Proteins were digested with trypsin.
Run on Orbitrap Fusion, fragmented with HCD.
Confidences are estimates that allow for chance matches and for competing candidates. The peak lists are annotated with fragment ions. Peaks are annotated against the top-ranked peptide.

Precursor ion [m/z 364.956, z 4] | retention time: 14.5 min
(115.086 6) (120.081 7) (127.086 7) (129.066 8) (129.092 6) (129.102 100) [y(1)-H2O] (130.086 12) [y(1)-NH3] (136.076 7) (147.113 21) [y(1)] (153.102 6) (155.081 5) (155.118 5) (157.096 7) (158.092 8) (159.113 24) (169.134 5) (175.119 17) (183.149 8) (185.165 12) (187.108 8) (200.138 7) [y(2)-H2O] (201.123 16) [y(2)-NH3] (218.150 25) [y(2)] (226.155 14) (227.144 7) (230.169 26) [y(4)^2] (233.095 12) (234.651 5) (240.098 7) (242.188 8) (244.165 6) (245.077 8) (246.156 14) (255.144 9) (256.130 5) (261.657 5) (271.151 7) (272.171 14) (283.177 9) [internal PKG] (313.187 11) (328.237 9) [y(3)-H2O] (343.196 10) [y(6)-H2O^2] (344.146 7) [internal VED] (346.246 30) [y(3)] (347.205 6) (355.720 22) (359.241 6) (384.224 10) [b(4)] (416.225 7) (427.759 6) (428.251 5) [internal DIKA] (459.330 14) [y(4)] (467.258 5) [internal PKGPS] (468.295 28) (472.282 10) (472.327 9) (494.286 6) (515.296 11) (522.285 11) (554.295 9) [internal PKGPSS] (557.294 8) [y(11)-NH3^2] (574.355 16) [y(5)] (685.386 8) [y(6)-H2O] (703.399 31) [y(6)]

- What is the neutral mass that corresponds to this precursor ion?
  A neutral mass of 1455.795 Da follows from (m/z − 1.00728) × 4.

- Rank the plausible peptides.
  TPKGPSSVEDIKAK - 0.99